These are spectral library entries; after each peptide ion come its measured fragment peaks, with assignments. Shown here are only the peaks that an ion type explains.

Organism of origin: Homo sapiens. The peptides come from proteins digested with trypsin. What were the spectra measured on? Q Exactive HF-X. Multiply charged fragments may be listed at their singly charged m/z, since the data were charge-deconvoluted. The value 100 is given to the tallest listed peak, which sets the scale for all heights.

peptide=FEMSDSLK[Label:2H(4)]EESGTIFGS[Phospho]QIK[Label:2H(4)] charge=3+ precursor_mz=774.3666
249.124  95 a2;
264.225  5 y2;
277.120  100 b2;
382.191  6 y6^2;
392.286  3 y3;
408.159  5 b3;
421.140  6 internal-MSDS;
461.301  7 y4-98;
518.326  44 y5-98;
665.395  68 y6-98;
707.399  6 y13-98^2;
707.907  6 y13-98^2 isotope;
763.370  32 y6;
778.482  12 y7-98;
807.456  7 y15-98^2;
864.973  5 y16-98^2;
876.453  14 y7;
924.436  7 b8-18;
936.557  11 y9-98;
1014.490  5 y18-17^2;
1023.000  6 y18^2;
1023.592  16 y10-98;
1034.524  6 y9;
1038.526  13 y19-98^2;
1121.553  4 y10;
1152.610  19 y11-98;
1281.665  25 y12-98;
1427.633  7 b13-18;
1815.961  38 y17-98;
1947.007  86 y18-98
Confidence: 0.99